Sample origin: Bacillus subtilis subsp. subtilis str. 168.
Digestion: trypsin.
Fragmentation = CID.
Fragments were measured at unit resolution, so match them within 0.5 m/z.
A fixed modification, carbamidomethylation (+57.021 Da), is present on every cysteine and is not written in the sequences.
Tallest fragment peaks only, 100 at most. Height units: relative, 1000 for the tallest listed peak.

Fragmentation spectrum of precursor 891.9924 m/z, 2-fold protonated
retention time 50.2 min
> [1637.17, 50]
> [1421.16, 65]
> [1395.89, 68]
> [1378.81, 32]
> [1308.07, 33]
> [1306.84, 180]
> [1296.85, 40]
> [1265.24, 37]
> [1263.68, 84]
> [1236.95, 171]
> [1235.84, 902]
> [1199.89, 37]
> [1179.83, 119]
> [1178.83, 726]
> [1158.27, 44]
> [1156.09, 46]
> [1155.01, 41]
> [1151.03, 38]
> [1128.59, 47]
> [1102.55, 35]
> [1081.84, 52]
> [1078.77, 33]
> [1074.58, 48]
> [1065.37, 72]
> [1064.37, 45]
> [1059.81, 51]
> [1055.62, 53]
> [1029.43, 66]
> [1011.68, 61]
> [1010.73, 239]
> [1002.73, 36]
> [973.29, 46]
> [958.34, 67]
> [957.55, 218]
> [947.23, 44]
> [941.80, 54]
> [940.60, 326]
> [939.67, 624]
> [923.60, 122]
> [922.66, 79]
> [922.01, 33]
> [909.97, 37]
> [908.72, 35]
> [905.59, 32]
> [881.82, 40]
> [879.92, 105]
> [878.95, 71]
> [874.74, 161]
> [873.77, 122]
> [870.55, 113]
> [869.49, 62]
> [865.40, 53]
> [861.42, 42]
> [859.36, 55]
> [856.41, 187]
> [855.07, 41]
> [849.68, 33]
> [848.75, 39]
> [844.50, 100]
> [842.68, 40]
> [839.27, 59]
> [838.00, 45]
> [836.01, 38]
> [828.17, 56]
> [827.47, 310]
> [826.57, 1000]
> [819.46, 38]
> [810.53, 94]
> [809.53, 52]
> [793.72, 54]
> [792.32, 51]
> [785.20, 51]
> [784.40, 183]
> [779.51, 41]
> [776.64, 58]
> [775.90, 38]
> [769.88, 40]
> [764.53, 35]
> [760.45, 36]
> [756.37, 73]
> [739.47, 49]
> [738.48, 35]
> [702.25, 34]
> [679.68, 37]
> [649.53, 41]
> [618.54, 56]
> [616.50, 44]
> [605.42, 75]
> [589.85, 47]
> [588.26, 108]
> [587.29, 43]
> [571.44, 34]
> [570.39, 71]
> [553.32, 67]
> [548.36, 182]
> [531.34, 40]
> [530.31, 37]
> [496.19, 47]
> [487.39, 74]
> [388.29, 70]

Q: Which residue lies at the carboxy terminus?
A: Lysine, K.

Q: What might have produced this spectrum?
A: TNFNAGPAALPLEVLQK - 99%

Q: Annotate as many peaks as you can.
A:
m/z 826.57: y7+
m/z 1235.84: y12+
m/z 1178.83: y11+
m/z 939.67: y8+
m/z 940.60: y8+ isotope
m/z 827.47: y7+ isotope
m/z 1010.73: y9+
m/z 957.55: b10+
m/z 784.40: y15++
m/z 548.36: b5+
m/z 1306.84: y13+
m/z 1236.95: y12+ isotope
m/z 1179.83: y11+ isotope
m/z 588.26: b6-NH3+
m/z 844.50: b9+
m/z 922.66: y8-NH3+
m/z 605.42: b6+
m/z 487.39: y4+
m/z 756.37: b8-NH3+
m/z 388.29: y3+
m/z 1395.89: b14+
m/z 1011.68: y9+ isotope
m/z 1081.84: y10+
m/z 809.53: y7-NH3+
m/z 616.50: y5+
m/z 587.29: b6-H2O+
m/z 1296.85: b13+
m/z 531.34: b5-NH3+
m/z 530.31: b5-H2O+
m/z 1378.81: b14-NH3+